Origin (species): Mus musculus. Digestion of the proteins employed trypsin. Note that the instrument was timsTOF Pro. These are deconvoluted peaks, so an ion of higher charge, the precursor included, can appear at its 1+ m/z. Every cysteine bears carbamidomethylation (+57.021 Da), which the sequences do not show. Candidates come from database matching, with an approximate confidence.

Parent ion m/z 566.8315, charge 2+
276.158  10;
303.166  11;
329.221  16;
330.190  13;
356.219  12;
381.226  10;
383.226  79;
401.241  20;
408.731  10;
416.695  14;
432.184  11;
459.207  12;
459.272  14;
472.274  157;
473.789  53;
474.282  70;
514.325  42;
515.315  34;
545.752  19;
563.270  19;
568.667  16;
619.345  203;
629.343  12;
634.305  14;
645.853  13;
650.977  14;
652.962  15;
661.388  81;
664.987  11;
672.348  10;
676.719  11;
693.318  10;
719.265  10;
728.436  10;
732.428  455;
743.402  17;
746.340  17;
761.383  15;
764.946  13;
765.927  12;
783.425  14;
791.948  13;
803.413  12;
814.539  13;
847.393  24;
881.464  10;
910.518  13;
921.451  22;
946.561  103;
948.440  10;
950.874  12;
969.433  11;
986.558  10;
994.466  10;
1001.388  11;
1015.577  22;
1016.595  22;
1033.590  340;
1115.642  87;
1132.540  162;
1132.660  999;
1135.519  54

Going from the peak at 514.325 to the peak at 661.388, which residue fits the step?
gap=147.063; residue=phenylalanine (F); residue mass=147.068

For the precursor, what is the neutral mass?
With 1.00728 as the proton mass, (m/z − 1.00728) × 2 = 1131.648 Da.

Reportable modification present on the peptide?
Yep: hydroxyisobutyrylation on K3.

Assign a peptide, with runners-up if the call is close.
VSK[hydroxyisobutyryl]IFPVEK 0.90

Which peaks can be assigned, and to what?
276.16 (y_2), 472.27 (y_4), 619.35 (y_5), 732.43 (y_6), 946.56 (y_7), 473.79 (y_7 2+), 1033.59 (y_8), 401.24 (b_3), 514.33 (b_4), 661.39 (b_5), 986.56 (b_8), 1015.58 (y_8-H2O), 383.23 (b_3-H2O), 1132.66 (parent)

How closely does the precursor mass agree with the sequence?
The error is -4.9 ppm, given a calculated m/z of 566.8343.

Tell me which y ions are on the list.
y2, y4, y5, y6, y7 and y8.